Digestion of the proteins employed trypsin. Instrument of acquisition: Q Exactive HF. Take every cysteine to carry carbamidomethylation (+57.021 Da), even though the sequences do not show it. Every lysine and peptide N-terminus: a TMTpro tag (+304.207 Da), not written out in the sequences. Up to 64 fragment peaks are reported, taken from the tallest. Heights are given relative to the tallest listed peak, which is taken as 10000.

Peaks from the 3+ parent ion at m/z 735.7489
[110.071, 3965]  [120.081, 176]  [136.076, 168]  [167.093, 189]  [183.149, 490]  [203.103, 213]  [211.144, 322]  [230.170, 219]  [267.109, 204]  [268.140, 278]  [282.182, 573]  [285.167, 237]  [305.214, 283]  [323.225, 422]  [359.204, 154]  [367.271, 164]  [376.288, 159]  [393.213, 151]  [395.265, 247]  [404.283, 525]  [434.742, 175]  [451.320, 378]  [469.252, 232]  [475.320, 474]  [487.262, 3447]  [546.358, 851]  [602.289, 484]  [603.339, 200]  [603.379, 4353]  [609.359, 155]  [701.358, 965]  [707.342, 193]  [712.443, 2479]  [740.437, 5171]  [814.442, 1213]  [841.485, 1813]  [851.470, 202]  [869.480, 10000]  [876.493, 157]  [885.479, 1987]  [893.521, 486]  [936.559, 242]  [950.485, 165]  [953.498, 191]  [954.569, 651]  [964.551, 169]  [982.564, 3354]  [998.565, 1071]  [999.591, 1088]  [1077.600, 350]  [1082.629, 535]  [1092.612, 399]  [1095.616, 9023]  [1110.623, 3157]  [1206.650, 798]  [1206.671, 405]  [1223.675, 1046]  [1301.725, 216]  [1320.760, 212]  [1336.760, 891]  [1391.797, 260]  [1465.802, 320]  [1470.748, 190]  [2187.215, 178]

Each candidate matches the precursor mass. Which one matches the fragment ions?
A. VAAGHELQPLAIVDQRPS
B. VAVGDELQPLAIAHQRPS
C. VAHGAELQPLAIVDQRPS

Answer A: VAAGHELQPLAIVDQRPS.

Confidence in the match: 99%
Fragment assignments: 203.103 (y2+) | 359.204 (y3+) | 487.262 (y4+) | 602.289 (y5+) | 701.358 (y6+) | 814.442 (y7+) | 885.479 (y8+) | 998.565 (y9+) | 1095.616 (y10+) | 1223.675 (y11+) | 1336.760 (y12+) | 1465.802 (y13+) | 404.283 (b1+) | 475.320 (b2+) | 546.358 (b3+) | 603.379 (b4+) | 740.437 (b5+) | 869.480 (b6+) | 982.564 (b7+) | 1110.623 (b8+) | 1320.760 (b10+) | 1391.797 (b11+) | 469.252 (y4-H2O+) | 1077.600 (y10-H2O+) | 1206.650 (y11-NH3+) | 603.339 (y11-H2O++) | 851.470 (b6-H2O+) | 964.551 (b7-H2O+) | 1092.612 (b8-H2O+) | 376.288 (a1+) | 712.443 (a5+) | 841.485 (a6+) | 954.569 (a7+) | 1082.629 (a8+) | 183.149 (internal-PL-CO) | 211.144 (internal-PL) | 267.109 (internal-HE) | 282.182 (internal-PLA) | 285.167 (internal-QR) | 395.265 (internal-PLAI) | 609.359 (internal-PLAIVD) | 110.071 (imm H) | 305.214 (intact tag)